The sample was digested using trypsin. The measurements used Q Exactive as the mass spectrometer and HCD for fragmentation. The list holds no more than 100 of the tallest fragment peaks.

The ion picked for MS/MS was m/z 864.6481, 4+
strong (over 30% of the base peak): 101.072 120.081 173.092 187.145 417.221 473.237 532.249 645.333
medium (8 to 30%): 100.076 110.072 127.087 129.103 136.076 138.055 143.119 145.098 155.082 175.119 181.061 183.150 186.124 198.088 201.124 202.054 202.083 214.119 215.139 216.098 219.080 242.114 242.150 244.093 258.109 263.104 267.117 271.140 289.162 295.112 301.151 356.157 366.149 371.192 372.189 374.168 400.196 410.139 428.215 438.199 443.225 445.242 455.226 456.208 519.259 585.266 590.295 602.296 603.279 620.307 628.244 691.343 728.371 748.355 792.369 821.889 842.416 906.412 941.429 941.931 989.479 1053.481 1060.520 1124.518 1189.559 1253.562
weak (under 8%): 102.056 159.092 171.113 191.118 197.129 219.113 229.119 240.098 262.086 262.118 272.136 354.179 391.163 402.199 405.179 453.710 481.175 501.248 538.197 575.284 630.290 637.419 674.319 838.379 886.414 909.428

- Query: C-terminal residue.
  Arginine, symbol R.

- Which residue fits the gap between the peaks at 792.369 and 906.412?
  A difference of 114.043 is observed; it matches asparagine (N), residue mass 114.043.

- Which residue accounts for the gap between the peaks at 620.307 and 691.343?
  Gap of 71.036 observed, consistent with residue mass 71.037 for alanine (A).

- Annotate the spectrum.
  175.12 → y1
289.16 → y2
417.22 → y3
532.25 → y4
645.33 → y5
792.37 → y6
906.41 → y7
453.71 → y7^2+
1053.48 → y8
1124.52 → y9
1253.56 → y10
748.36 → y11^2+
821.89 → y12^2+
886.41 → y13^2+
173.09 → b2
374.17 → b4
473.24 → b5
620.31 → b6
691.34 → b7
838.38 → b8
272.14 → y2-NH3
400.20 → y3-NH3
728.37 → y6-CH4SO
842.42 → y7-CH4SO
989.48 → y8-CH4SO
1060.52 → y9-CH4SO
1189.56 → y10-CH4SO
941.43 → y14-H2O^2+
941.93 → y14-NH3^2+
155.08 → b2-H2O
242.11 → b3-H2O
356.16 → b4-H2O
455.23 → b5-H2O
456.21 → b5-NH3
602.30 → b6-H2O
603.28 → b6-NH3
674.32 → b7-NH3
145.10 → a2
445.24 → a5
186.12 → int(NV-CO)
191.12 → int(FA-CO)
198.09 → int(QS-H2O)
201.12 → int(ID-CO)
202.08 → int(SN)
214.12 → int(NV)
216.10 → int(QS)
219.08 → int(AM[+15.9949])
219.11 → int(FA)
229.12 → int(ID)
240.10 → int(QE-H2O)
242.15 → int(QI)
244.09 → int(DQ)
258.11 → int(QE)
262.09 → int(NM[+15.9949])
262.12 → int(FN)
263.10 → int(FD)
267.12 → int(M[+15.9949]F-CO)
295.11 → int(M[+15.9949]F)
301.15 → int(SNV)
354.18 → int(K[+114.0429]E-H2O)
366.15 → int(FAM[+15.9949])
371.19 → int(IQE)
372.19 → int(K[+114.0429]E)
391.16 → int(FDQ)
402.20 → int(TSNV)
405.18 → int(QEF)
410.14 → int(M[+15.9949]FD)
443.23 → int(K[+114.0429]EA)
481.18 → int(AM[+15.9949]FD)
501.25 → int(EFK[+114.0429]-H2O)
519.26 → int(EFK[+114.0429])
538.20 → int(M[+15.9949]FDQ)
590.30 → int(FK[+114.0429]EA)
101.07 → imm. Q
102.06 → imm. E
120.08 → imm. F

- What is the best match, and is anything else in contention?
  ATSNVFAM[+15.9949]FDQSQIQEFK[+114.0429]EAFNM[+15.9949]IDQNR (99%)

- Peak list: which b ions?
  b2, b4, b5, b6, b7 and b8.

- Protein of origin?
  Myosin regulatory light polypeptide 9 (MYL9, P24844), residues 18 to 45; it is shared, with other genes numbering 2.

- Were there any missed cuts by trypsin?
  No missed sites.